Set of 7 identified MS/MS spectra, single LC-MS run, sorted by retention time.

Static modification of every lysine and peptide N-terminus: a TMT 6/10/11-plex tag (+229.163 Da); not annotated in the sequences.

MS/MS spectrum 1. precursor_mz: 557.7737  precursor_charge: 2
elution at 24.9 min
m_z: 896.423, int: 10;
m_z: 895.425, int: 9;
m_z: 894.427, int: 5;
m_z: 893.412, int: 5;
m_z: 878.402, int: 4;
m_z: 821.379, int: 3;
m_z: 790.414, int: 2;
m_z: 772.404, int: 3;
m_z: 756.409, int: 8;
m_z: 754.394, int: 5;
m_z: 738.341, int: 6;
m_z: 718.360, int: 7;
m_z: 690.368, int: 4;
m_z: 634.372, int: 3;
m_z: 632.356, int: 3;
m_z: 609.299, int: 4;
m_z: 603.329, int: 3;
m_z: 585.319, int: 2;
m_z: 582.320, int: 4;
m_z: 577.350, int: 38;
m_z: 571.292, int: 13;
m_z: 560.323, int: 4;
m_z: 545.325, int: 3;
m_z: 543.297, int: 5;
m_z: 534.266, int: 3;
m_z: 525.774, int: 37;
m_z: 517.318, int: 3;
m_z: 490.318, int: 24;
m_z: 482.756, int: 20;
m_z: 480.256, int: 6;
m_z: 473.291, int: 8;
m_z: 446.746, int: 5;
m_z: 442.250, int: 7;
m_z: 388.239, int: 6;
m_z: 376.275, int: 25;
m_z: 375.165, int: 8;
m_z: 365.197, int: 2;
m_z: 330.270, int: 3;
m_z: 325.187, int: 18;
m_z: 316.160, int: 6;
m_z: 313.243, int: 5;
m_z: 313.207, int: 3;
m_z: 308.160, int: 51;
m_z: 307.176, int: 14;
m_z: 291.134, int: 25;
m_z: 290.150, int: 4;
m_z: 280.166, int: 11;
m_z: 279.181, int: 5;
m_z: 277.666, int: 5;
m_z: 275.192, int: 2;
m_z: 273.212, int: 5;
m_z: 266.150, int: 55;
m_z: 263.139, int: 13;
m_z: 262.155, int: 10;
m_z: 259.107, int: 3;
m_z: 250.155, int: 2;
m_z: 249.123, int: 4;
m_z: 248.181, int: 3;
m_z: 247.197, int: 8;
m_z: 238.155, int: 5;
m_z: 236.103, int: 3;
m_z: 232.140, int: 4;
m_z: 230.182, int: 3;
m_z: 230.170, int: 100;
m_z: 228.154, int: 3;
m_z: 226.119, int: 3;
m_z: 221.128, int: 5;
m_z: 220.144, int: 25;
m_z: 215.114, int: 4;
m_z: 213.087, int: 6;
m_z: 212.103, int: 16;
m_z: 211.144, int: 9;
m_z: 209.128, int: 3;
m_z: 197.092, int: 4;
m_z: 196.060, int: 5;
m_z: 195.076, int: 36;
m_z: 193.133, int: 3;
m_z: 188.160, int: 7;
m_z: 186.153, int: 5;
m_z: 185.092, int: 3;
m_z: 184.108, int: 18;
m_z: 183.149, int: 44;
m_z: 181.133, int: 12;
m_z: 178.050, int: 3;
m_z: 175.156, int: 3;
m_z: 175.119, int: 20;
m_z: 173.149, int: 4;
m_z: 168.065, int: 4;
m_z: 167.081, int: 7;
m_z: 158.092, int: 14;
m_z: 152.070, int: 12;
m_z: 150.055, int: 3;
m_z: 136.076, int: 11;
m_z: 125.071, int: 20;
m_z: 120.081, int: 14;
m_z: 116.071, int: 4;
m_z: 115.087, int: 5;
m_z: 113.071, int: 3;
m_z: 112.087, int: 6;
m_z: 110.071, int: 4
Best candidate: M(ox)EEFTGR
How sure: fairly confident
Lower-ranked matches: n/a
Theoretical neutral mass: 1113.5327 Da | Backbone bonds with an ion: 5 of 6 | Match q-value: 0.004 | Neutral mass: 1113.533 Da
Annotated peaks:
* 230.170 = cleaved tag
* 525.774 = precursor-CH4SO++
* 175.119 = y1
* 158.092 = y1-NH3
* 120.081 = imm. F
* 571.292 = b3-CH4SO
* 442.250 = b2-CH4SO
* 718.360 = b4-CH4SO
* 480.256 = y4
* 112.087 = imm. R-NH3
* 738.341 = y6
* 316.160 = y3-NH3
* 215.114 = y2-NH3
* 232.140 = y2
* 609.299 = y5

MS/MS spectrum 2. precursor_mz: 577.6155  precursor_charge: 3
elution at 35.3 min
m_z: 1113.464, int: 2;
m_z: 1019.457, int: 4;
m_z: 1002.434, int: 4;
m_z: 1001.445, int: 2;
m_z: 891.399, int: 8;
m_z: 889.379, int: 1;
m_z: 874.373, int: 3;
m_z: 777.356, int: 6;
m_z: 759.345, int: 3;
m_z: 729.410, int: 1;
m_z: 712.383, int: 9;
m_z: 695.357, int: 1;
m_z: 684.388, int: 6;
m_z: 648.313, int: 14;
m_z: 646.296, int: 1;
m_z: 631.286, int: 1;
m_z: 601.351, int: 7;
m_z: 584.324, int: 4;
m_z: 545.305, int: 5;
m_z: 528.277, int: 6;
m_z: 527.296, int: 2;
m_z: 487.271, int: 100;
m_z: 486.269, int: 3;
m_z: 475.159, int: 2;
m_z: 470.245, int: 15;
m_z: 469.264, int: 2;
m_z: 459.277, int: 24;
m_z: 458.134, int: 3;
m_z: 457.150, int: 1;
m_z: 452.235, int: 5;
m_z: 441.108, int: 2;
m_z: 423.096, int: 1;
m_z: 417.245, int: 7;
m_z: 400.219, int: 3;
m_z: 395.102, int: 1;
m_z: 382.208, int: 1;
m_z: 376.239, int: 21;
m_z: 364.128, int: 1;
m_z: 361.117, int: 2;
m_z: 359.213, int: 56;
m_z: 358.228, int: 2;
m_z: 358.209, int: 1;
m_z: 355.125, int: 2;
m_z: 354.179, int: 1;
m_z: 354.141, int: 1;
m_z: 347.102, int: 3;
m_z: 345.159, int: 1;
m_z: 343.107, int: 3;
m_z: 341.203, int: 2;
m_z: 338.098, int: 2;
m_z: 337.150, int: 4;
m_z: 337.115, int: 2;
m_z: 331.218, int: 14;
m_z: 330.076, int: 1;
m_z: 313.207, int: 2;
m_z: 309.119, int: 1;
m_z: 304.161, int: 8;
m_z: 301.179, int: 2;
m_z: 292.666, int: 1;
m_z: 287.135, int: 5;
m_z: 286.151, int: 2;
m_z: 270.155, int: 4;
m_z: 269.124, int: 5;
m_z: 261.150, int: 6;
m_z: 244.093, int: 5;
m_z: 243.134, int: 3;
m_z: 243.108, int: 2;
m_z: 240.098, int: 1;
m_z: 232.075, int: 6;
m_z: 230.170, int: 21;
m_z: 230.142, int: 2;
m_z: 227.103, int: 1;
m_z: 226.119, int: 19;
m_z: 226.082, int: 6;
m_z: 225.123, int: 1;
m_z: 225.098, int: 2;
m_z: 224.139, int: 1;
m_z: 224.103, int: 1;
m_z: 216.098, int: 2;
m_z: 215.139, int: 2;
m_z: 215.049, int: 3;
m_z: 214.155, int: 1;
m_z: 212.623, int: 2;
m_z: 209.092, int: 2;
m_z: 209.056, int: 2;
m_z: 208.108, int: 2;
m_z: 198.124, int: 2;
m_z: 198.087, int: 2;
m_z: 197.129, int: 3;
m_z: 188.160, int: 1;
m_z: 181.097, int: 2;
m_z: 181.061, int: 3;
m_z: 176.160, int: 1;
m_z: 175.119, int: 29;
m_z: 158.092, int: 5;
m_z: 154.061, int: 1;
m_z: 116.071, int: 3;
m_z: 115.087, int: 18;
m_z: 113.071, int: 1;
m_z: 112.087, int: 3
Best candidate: EQPQQNECQLER
How sure: confident
Lower-ranked matches: n/a
Theoretical neutral mass: 1729.8256 Da | Backbone bonds with an ion: 11 of 11 | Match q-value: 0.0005 | Neutral mass: 1729.825 Da
Annotated peaks:
* 487.271 = b2
* 359.213 = b1
* 175.119 = y1
* 459.277 = a2
* 230.170 = cleaved tag
* 226.119 = QP internal
* 470.245 = b2-NH3
* 331.218 = a1
* 648.313 = y5
* 712.383 = b4
* 304.161 = y2
* 891.399 = y7
* 417.245 = y3
* 684.388 = a4
* 226.082 = NE-H2O internal
* 528.277 = y4-NH3
* 232.075 = CQ internal
* 777.356 = y6
* 545.305 = y4
* 158.092 = y1-NH3
* 287.135 = y2-NH3
* 244.093 = NE internal
* 584.324 = b3
* 1002.434 = y8-NH3
* 1019.457 = y8
* 343.107 = ECQ-H2O internal
* 112.087 = imm. R-NH3
* 759.345 = y6-H2O
* 243.134 = LE internal
* 347.102 = NEC internal
* 874.373 = y7-NH3
* 400.219 = y3-NH3
* 216.098 = NE-CO internal
* 215.139 = LE-CO internal
* 286.151 = y2-H2O
* 361.117 = ECQ internal
* 1001.445 = y8-H2O
* 469.264 = b2-H2O
* 198.124 = QP-CO internal
* 243.108 = QN internal
* 475.159 = QNEC internal
* 527.296 = y4-H2O
* 225.123 = LE-H2O internal
* 354.179 = QPQ internal
* 695.357 = b4-NH3
* 631.286 = y5-NH3
* 345.159 = CQL internal

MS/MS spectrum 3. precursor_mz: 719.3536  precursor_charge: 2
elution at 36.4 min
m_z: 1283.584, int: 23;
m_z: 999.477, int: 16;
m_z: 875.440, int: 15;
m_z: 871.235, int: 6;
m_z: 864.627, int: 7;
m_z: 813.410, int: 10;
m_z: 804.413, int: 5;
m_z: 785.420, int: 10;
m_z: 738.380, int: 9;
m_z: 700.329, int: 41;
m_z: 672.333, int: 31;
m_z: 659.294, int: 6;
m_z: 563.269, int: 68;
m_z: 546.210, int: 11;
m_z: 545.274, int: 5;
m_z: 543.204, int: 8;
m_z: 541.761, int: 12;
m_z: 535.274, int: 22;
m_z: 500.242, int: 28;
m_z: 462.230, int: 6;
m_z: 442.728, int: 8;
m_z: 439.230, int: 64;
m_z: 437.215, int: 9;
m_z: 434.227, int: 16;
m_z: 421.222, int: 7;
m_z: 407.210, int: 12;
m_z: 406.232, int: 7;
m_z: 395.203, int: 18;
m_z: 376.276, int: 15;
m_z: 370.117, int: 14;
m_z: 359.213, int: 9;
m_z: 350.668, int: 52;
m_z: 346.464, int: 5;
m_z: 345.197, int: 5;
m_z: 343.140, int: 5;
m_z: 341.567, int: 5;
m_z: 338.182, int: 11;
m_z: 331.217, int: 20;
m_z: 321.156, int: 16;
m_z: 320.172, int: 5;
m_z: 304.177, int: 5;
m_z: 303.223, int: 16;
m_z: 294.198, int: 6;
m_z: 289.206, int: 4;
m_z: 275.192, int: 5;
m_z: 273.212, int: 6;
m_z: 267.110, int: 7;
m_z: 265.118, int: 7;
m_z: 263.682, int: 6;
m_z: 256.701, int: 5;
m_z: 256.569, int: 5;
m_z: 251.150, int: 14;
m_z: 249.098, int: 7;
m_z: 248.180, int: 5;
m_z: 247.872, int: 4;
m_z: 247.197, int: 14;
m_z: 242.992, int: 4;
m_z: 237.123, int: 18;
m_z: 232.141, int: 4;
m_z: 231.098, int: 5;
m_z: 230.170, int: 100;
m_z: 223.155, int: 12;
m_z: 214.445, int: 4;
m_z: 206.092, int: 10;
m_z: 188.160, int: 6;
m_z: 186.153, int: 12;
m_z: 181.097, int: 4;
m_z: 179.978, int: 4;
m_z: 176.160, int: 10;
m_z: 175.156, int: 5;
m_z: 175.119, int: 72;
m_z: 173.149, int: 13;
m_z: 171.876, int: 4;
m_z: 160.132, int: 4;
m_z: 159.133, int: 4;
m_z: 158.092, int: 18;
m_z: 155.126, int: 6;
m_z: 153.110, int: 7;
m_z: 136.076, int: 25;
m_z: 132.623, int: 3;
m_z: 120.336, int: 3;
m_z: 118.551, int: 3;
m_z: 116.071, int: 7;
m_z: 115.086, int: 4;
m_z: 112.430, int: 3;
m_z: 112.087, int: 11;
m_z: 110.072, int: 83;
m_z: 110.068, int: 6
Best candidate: TCEHLADTYR
How sure: confident
Lower-ranked matches: n/a
Theoretical neutral mass: 1436.6921 Da | Backbone bonds with an ion: 9 of 9 | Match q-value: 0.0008 | Neutral mass: 1436.693 Da
Annotated peaks:
* 230.170 = cleaved tag
* 110.072 = imm. H
* 175.119 = y1
* 563.269 = b3
* 439.230 = y3
* 700.329 = b4
* 672.333 = a4
* 500.242 = b7++
* 136.076 = imm. Y
* 535.274 = a3
* 331.217 = b1
* 237.123 = TY-CO internal
* 158.092 = y1-NH3
* 321.156 = y2-NH3
* 303.223 = a1
* 999.477 = b7
* 434.227 = b2
* 875.440 = y7
* 370.117 = CEH internal
* 251.150 = HL internal
* 541.761 = b8-H2O++
* 407.210 = b5++
* 223.155 = HL-CO internal
* 338.182 = y2
* 112.087 = imm. R-NH3
* 813.410 = b5
* 785.420 = a5
* 437.215 = HLAD internal
* 738.380 = y6
* 442.728 = b6++
* 265.118 = TY internal
* 249.098 = EH-H2O internal
* 267.110 = EH internal
* 406.232 = a2
* 421.222 = y3-H2O
* 320.172 = y2-H2O

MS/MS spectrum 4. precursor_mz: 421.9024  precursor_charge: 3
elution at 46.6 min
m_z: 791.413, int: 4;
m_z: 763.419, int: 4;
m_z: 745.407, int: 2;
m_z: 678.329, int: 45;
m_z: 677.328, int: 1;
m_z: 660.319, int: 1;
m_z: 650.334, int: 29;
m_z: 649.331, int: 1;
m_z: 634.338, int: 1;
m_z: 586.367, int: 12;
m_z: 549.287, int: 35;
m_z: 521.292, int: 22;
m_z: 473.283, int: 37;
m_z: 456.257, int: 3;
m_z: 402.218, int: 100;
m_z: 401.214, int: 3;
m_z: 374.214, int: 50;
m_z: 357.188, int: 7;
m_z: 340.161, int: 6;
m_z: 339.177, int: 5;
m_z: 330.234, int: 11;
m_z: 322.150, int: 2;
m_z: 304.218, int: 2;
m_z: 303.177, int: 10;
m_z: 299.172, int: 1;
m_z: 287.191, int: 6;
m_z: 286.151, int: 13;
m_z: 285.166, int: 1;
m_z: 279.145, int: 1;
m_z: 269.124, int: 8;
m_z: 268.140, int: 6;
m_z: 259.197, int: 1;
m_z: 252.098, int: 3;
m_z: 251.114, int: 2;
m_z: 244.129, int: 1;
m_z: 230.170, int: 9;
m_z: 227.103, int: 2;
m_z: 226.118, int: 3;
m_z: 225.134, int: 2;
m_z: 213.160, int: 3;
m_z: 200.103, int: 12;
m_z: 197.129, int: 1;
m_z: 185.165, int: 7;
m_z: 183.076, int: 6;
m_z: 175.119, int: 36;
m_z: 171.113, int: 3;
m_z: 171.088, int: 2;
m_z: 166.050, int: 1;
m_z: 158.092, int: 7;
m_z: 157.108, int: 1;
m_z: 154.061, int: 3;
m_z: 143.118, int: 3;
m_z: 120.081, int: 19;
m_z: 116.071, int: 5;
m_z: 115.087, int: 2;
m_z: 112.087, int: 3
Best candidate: GDFELVAQR
How sure: confident
Lower-ranked matches: n/a
Theoretical neutral mass: 1262.6822 Da | Backbone bonds with an ion: 8 of 8 | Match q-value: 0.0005 | Protein: Cupin type-1 domain-containing protein (KIW84_056028, A0A9D4X1R0) | Neutral mass: 1262.685 Da
Annotated peaks:
* 402.218 = b2
* 374.214 = y3
* 678.329 = b4
* 473.283 = y4
* 175.119 = y1
* 549.287 = b3
* 650.334 = a4
* 521.292 = a3
* 120.081 = imm. F
* 286.151 = y2-NH3
* 586.367 = y5
* 200.103 = AQ internal
* 303.177 = y2
* 230.170 = cleaved tag
* 357.188 = y3-NH3
* 185.165 = LV-CO internal
* 158.092 = y1-NH3
* 287.191 = b1
* 791.413 = b5
* 763.419 = a5
* 213.160 = LV internal
* 143.118 = VA-CO internal
* 112.087 = imm. R-NH3
* 171.113 = VA internal
* 456.257 = y4-NH3
* 157.108 = y1-H2O
* 259.197 = a1
* 299.172 = VAQ internal
* 660.319 = b4-H2O
* 285.166 = y2-H2O

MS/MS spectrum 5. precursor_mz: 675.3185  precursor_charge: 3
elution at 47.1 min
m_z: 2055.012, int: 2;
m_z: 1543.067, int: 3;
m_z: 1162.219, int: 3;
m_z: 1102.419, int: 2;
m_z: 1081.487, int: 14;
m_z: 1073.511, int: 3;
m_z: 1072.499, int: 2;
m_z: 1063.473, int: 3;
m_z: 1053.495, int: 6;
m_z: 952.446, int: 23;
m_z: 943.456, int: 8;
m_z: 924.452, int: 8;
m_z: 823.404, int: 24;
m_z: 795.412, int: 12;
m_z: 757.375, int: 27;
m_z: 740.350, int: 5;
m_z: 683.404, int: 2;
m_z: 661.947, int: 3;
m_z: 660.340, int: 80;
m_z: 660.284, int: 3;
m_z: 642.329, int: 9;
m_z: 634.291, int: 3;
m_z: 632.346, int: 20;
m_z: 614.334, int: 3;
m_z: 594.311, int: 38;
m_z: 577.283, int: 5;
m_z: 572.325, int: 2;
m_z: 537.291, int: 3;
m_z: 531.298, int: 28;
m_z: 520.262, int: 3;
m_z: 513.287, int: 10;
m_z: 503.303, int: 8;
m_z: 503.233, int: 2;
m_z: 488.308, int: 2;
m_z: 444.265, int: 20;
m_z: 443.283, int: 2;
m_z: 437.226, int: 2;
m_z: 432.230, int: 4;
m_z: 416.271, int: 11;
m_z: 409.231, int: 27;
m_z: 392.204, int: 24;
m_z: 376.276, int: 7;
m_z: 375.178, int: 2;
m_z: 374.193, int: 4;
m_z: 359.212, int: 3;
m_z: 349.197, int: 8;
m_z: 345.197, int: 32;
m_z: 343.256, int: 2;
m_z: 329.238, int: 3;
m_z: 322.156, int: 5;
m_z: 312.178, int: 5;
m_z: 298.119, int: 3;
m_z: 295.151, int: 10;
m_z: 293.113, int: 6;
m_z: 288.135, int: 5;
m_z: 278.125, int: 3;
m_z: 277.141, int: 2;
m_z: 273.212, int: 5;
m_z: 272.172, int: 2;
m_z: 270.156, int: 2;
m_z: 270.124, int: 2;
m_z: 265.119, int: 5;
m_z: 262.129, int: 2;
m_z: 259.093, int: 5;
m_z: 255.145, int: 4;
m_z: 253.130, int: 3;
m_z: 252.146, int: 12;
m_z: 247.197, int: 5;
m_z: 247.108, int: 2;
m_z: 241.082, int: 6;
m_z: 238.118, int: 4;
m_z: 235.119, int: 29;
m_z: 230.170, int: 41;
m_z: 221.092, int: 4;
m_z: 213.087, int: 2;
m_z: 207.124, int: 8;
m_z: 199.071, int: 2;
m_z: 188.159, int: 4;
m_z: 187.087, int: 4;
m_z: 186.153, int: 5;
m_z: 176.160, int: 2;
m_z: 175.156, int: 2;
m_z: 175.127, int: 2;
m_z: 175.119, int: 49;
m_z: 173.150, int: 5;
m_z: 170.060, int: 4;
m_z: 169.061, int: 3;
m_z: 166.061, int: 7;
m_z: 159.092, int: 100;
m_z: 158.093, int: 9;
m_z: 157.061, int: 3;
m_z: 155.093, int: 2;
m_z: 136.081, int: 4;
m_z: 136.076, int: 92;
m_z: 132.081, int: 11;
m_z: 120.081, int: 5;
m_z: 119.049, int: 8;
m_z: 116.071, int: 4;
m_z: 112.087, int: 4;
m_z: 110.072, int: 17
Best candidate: DVSEYEEWYGQPHR
How sure: confident
Lower-ranked matches: n/a
Theoretical neutral mass: 2022.9275 Da | Backbone bonds with an ion: 13 of 13 | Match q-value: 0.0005 | Protein: Probable N-acetyl-gamma-glutamyl-phosphate reductase, chloroplastic (KIW84_063014, A0A9D5A921) | Neutral mass: 2022.934 Da
Annotated peaks:
* 159.092 = imm. W
* 136.076 = imm. Y
* 660.340 = b4
* 175.119 = y1
* 230.170 = cleaved tag
* 594.311 = y5
* 345.197 = b1
* 235.119 = PH internal
* 531.298 = b3
* 409.231 = y3
* 757.375 = y6
* 392.204 = y3-NH3
* 823.404 = b5
* 952.446 = b6
* 632.346 = a4
* 444.265 = b2
* 110.072 = imm. H
* 1081.487 = b7
* 795.412 = a5
* 416.271 = a2
* 513.287 = b3-H2O
* 295.151 = y2-NH3
* 158.093 = y1-NH3
* 642.329 = b4-H2O
* 207.124 = PH-CO internal
* 503.303 = a3
* 943.456 = y7
* 924.452 = a6
* 293.113 = EY internal
* 1053.495 = a7
* 241.082 = EE-H2O internal
* 740.350 = y6-NH3
* 265.119 = EY-CO internal
* 577.283 = y5-NH3
* 312.178 = y2
* 259.093 = EE internal
* 112.087 = imm. R-NH3
* 221.092 = YG internal
* 520.262 = y4-NH3
* 1063.473 = b7-H2O
* 537.291 = y4
* 1073.511 = y8 isotope
* 1072.499 = y8

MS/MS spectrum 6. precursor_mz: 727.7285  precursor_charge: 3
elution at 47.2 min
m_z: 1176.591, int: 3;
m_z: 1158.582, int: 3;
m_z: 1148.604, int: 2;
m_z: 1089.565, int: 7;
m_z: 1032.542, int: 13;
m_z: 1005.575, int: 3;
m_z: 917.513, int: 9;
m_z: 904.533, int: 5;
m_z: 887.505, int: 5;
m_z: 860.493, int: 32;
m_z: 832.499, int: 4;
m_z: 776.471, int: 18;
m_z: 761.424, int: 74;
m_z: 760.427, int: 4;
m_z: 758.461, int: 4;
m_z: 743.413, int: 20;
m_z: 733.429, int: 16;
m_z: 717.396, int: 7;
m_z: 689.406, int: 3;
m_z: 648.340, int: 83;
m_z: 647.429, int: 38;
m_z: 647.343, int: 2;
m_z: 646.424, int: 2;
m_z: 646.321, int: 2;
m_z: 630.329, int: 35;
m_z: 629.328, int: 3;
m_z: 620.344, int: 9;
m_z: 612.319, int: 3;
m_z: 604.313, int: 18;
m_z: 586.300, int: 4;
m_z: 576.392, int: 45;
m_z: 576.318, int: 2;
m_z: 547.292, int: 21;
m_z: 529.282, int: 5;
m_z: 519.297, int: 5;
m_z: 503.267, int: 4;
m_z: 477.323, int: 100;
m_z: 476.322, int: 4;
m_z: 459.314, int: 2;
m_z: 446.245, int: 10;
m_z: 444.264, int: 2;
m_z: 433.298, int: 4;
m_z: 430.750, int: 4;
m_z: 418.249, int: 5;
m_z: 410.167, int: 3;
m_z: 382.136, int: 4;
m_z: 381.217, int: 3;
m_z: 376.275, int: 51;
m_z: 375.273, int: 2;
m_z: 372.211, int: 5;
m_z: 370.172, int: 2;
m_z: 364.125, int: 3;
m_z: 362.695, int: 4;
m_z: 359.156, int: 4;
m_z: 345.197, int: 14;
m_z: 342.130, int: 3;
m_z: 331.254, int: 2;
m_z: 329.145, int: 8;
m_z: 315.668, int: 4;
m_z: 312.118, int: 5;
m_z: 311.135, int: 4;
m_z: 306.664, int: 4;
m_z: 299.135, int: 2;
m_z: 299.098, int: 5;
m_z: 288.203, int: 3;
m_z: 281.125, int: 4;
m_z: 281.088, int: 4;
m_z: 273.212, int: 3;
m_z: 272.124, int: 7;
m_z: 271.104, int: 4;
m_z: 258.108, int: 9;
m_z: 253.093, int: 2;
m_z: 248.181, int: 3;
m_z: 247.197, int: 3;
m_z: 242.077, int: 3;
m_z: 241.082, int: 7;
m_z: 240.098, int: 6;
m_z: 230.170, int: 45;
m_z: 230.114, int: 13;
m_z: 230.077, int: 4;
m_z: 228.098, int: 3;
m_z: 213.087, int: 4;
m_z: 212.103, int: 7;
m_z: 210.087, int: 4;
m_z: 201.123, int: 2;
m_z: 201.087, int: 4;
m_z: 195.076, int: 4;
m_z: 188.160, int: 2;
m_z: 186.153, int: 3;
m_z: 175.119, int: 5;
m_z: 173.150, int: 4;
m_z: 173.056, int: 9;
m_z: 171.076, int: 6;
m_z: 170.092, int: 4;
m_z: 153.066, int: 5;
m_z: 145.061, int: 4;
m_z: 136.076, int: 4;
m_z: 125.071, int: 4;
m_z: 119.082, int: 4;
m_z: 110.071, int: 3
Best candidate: DTTTIVGDGSTQEAVTK
How sure: confident
Lower-ranked matches: n/a
Theoretical neutral mass: 2180.1578 Da | Backbone bonds with an ion: 16 of 16 | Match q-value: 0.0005 | Protein: RuBisCO large subunit-binding protein subunit beta, chloroplastic (KIW84_060500, A0A9D4W1M3) | Neutral mass: 2180.164 Da
Annotated peaks:
* 477.323 = y2
* 648.340 = b4
* 761.424 = b5
* 376.275 = y1
* 576.392 = y3
* 230.170 = cleaved tag
* 647.429 = y4
* 630.329 = b4-H2O
* 860.493 = b6
* 547.292 = b3
* 743.413 = b5-H2O
* 776.471 = y5
* 733.429 = a5
* 345.197 = b1
* 1032.542 = b8
* 230.114 = TQ internal
* 446.245 = b2
* 258.108 = QE internal
* 620.344 = a4
* 173.056 = GD internal
* 917.513 = b7
* 329.145 = QEA internal
* 1089.565 = b9
* 212.103 = TQ-H2O internal
* 272.124 = VGD internal
* 240.098 = QE-H2O internal
* 904.533 = y6
* 529.282 = b3-H2O
* 519.297 = a3
* 887.505 = y6-NH3
* 418.249 = a2
* 201.087 = EA internal
* 359.156 = TQE internal
* 832.499 = a6
* 758.461 = y5-H2O
* 230.077 = GDG internal
* 145.061 = GS internal
* 311.135 = QEA-H2O internal
* 1158.582 = b10-H2O
* 1176.591 = b10
* 1005.575 = y7
* 1148.604 = a10
* 459.314 = y2-H2O
* 201.123 = VT internal

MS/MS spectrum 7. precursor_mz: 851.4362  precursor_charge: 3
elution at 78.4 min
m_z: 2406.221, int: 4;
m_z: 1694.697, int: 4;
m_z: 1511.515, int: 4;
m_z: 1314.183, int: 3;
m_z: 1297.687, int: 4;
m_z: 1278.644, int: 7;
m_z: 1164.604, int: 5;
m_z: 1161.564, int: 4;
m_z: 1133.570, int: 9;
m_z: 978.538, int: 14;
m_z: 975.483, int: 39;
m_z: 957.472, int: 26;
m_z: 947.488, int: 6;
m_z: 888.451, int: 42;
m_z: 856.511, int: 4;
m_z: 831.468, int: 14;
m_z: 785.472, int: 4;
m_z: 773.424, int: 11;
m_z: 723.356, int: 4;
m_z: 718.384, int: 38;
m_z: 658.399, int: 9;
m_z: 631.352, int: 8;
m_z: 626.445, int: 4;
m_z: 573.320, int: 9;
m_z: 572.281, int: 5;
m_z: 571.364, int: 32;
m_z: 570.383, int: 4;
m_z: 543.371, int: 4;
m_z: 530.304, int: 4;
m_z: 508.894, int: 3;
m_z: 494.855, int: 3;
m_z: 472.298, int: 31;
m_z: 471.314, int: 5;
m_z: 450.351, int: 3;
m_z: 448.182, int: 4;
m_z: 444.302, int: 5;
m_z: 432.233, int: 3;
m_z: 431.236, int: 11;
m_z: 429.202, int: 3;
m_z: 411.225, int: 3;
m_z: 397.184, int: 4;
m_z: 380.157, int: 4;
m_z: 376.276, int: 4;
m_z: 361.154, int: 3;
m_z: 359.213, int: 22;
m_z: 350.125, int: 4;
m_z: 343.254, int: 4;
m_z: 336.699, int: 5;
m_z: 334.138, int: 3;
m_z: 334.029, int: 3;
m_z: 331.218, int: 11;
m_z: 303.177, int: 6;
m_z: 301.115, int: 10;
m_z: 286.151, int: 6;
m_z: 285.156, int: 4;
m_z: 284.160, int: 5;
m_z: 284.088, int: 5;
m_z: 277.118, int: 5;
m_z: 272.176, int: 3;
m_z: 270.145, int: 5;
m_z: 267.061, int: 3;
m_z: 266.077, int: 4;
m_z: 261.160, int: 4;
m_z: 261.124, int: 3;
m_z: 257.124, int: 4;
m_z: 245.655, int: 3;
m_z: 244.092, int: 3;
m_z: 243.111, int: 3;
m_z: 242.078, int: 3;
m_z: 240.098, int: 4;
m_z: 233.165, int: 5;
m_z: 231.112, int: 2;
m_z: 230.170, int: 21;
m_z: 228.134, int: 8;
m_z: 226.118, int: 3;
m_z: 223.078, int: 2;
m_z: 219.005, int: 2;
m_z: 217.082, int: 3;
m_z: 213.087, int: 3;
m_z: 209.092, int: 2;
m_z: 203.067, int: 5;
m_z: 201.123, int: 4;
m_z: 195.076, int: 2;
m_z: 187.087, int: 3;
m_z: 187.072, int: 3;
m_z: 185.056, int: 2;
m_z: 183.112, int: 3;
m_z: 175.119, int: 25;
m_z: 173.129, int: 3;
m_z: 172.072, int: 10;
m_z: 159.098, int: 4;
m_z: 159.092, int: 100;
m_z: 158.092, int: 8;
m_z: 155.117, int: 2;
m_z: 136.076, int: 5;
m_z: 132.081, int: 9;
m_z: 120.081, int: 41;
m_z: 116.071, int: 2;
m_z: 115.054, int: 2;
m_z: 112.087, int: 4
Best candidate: ELVSDDSWLNGEFISTVQQR
How sure: confident
Lower-ranked matches: n/a
Theoretical neutral mass: 2551.2757 Da | Backbone bonds with an ion: 18 of 19 | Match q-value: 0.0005 | Protein: Malate dehydrogenase (KIW84_063357, A0A9D4W9U4) | Neutral mass: 2551.287 Da
Annotated peaks:
* 159.092 = imm. W
* 888.451 = b6
* 120.081 = imm. F
* 975.483 = b7
* 718.384 = y6
* 571.364 = b3
* 472.298 = b2
* 957.472 = b7-H2O
* 175.119 = y1
* 359.213 = b1
* 230.170 = cleaved tag
* 831.468 = y7
* 978.538 = y8
* 331.218 = a1
* 431.236 = y3
* 773.424 = b5
* 301.115 = NGE internal
* 172.072 = NG internal
* 1133.570 = a8
* 658.399 = b4
* 158.092 = y1-NH3
* 228.134 = LN internal
* 631.352 = y5
* 1278.644 = y11
* 286.151 = y2-NH3
* 947.488 = a7
* 303.177 = y2
* 277.118 = EF internal
* 444.302 = a2
* 233.165 = FI-CO internal
* 1164.604 = y10
* 203.067 = SD internal
* 201.123 = IS internal
* 1161.564 = b8
* 530.304 = y4
* 448.182 = NGEF internal
* 257.124 = QQ internal
* 261.160 = FI internal
* 543.371 = a3
* 112.087 = imm. R-NH3
* 285.156 = LNG internal
* 183.112 = IS-H2O internal
* 187.072 = GE internal
* 334.138 = GEF internal
* 173.129 = IS-CO internal
* 185.056 = SD-H2O internal

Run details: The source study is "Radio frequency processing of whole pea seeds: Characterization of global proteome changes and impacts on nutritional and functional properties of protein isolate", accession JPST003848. The biological source of the sample is Lathyrus oleraceus subsp. oleraceus. Peptides were generated by digestion with trypsin. Spectra were acquired by HCD fragmentation; the instrument was Q Exactive.